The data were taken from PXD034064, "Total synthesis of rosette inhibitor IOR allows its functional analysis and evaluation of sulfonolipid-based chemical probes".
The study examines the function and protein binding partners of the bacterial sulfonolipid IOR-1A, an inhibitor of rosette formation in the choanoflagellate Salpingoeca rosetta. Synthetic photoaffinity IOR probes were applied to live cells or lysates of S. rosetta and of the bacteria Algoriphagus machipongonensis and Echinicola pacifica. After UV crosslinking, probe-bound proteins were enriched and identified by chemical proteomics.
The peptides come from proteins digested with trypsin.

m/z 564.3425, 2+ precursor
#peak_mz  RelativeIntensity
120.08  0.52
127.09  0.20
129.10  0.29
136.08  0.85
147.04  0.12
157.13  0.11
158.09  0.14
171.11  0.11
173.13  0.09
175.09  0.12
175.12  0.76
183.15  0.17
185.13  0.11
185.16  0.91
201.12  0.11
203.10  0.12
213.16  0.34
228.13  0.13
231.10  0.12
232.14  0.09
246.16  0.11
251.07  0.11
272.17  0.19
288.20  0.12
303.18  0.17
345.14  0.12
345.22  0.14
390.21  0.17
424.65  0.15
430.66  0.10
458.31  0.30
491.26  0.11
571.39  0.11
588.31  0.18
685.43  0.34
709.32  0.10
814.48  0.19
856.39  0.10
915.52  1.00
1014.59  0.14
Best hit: IVTENIIVAR 0.99
Calculated mass: 1126.6710 Da | Error: -0.5 ppm | Share of listed intensity explained: 56% | Bond coverage: 9 of 9 | Protein: Nucleolar protein 56 (PTSG_05728, F2UB20) | Position in protein: 206-215 | Taxon: Salpingoeca rosetta | Residues the ladder does not order: none
Interpreted peaks:
y1-NH3	158.09
internal VA	171.11
internal VT-CO	173.13
y1	175.12
a2	185.16
internal VT	201.12
internal TE-CO	203.10
b2	213.16
internal NI	228.13
internal TE	231.10
y2	246.16
internal TEN	345.14
y3	345.22
y4	458.31
y5	571.39
y6	685.43
y7	814.48
y8	915.52
y9	1014.59